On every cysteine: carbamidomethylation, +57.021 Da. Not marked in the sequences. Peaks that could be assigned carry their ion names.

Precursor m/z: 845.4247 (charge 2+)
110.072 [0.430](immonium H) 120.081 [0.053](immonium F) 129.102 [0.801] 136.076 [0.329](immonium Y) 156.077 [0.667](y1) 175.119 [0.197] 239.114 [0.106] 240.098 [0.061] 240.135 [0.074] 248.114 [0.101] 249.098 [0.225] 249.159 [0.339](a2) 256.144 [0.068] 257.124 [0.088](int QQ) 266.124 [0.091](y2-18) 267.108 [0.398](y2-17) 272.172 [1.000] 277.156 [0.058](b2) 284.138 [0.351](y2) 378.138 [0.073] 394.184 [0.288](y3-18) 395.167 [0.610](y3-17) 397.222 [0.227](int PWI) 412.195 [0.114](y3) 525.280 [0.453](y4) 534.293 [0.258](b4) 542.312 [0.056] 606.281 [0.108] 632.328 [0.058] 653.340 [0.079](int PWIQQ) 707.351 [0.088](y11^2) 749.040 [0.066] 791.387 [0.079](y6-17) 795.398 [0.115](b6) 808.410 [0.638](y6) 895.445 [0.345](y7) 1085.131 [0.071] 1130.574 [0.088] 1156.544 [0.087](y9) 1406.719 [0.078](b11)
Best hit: YLKENFSPWIQQH (confidence 99%)
Precursor mass error: +2.2 ppm
Share of listed intensity explained: 67%
Cleavages seen: 8 of 12
Source protein: Apoptosis facilitator Bcl-2-like protein 14 (BCL2L14, Q9BZR8)
Species: Homo sapiens

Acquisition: Derived from Homo sapiens. Fragmentation method: HCD.